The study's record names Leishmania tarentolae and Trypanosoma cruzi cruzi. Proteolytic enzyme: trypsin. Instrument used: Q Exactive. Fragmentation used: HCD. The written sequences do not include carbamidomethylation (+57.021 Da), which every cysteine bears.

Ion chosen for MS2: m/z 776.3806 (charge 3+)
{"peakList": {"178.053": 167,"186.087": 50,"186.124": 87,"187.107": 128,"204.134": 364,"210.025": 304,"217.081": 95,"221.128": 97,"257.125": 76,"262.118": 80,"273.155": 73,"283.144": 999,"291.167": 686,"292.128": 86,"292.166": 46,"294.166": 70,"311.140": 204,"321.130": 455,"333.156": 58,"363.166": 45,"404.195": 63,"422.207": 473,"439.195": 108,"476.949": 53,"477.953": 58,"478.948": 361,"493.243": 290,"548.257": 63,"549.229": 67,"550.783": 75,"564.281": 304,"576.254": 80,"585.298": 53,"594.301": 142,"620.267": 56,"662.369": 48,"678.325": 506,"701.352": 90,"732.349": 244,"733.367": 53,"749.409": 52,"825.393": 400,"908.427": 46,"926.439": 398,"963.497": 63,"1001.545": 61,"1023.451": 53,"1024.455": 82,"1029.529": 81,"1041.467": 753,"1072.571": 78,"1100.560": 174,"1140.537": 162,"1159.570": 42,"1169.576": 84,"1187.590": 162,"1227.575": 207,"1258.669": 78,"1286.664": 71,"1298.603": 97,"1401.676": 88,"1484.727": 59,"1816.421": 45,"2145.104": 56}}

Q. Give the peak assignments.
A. 204.13 y2, 291.17 y3, 422.21 y4, 493.24 y5, 564.28 y6, 678.33 y7, 825.39 y8, 926.44 y9, 1041.47 y10, 1140.54 y11, 1227.58 y12, 1298.60 y13, 311.14 b2, 439.20 b3, 576.25 b4, 732.35 b5, 1029.53 b8, 1100.56 b9, 550.78 b9^2+, 1187.59 b10, 594.30 b10^2+, 1286.66 b11, 1401.68 b12, 701.35 b12^2+, 186.12 y2-H2O, 187.11 y2-NH3, 273.16 y3-H2O, 404.20 y4-H2O, 908.43 y9-H2O, 1023.45 y10-H2O, 1169.58 b10-H2O, 585.30 b10-H2O^2+, 1484.73 b13-H2O, 283.14 a2, 1072.57 a9, 1258.67 a11, 186.09 int NA, 217.08 int DT, 257.13 int NAA, 262.12 int FN, 292.13 int YQ, 294.17 int HR, 333.16 int FNA, 363.17 int TFN

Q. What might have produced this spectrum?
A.
1) FYQHRPSLASVDTFNAAMSGK, 99%

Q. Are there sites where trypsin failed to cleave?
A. There are none.

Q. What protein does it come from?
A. Uncharacterized protein (LtaPh_0801200, A0A640KAH6, Leishmania tarentolae), residues 190 to 210.